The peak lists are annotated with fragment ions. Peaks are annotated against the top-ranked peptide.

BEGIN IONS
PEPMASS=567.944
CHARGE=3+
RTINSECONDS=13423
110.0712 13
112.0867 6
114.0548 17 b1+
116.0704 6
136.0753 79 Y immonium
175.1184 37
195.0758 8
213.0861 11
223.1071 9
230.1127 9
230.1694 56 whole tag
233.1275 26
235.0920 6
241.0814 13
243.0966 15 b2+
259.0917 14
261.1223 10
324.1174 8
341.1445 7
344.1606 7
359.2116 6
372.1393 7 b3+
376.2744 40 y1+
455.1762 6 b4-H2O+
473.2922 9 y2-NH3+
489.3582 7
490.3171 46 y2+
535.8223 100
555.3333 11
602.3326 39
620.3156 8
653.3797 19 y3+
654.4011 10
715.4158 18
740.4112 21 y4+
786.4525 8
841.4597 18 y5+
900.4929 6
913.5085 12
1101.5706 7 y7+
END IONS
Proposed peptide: [Acetyl]-AEETQPYTSYNK[TMT6plex] - firm
Modifications: acetylation on the N-terminus and a TMT 6/10/11-plex tag on K12 | Intensity explained: 45% | Backbone bonds with an ion: 9 of 11 | Species: Chlamydomonas reinhardtii | Precursor neutral mass: 1700.810 Da

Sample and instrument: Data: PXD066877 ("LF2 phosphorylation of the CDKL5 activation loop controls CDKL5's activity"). The sample was prepared from Chlamydomonas reinhardtii. The sample: method: TMT 6-plex, Q Exactive Plus. The proteins had been digested by trypsin. Precursor fragmentation: HCD.